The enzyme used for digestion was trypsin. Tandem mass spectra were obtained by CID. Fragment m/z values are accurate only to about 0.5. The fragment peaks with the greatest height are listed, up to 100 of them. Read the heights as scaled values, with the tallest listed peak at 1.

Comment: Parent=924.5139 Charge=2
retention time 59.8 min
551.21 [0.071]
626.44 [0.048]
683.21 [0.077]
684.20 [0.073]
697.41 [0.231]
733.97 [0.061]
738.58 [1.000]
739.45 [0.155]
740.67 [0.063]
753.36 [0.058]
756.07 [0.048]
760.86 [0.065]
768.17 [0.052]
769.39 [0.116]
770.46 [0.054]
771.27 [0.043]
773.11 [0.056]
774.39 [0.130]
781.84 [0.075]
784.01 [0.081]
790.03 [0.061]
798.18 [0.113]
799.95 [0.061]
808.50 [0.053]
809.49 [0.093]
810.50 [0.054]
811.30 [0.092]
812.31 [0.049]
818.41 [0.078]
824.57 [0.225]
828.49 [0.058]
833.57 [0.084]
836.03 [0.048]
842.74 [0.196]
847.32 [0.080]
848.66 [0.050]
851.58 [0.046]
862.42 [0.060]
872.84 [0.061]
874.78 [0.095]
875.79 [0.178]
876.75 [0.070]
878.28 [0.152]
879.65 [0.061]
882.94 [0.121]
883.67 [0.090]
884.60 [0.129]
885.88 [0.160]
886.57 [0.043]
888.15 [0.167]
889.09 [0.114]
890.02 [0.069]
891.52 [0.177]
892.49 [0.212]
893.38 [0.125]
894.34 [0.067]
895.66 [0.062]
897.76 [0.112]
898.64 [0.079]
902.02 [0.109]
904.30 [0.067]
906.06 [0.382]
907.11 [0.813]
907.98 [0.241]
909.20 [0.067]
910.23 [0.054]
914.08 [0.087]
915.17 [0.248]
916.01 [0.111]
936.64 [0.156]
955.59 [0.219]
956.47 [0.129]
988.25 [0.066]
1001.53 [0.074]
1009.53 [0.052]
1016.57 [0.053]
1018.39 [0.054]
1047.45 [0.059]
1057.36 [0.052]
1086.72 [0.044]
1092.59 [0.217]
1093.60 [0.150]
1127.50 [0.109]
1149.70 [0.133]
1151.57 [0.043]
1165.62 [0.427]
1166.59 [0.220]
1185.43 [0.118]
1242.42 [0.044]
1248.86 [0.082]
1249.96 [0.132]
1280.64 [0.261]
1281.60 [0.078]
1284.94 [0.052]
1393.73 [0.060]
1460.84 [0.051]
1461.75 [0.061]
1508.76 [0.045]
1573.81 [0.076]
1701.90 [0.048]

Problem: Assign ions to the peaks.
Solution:
ion	m/z
y6	697.41
y9 +GNS	955.59
y11 +PI	1165.62
y12 +D	1280.64
y13 +I	1393.73
y15++ +SN	798.18
b7	683.21
b12	1151.57
b15 +PVI	1460.84
b16 +I	1573.81
b17 +Q	1701.90
b6-NH3	551.21
b11-NH3	1047.45
y9 13C	956.47
y11 13C	1166.59
y12 13C	1281.60

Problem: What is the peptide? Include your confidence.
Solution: {"GPVSNIDPIGNSPVIIQK": "confident"}

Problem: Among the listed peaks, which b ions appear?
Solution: b7, b12, b15, b16 and b17.

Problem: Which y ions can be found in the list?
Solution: y6, y9, y11, y12, y13 and y15.

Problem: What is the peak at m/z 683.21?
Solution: The signal at m/z 683.21 corresponds to b7, namely the first 7 residues (GPVSNID), charge 1+.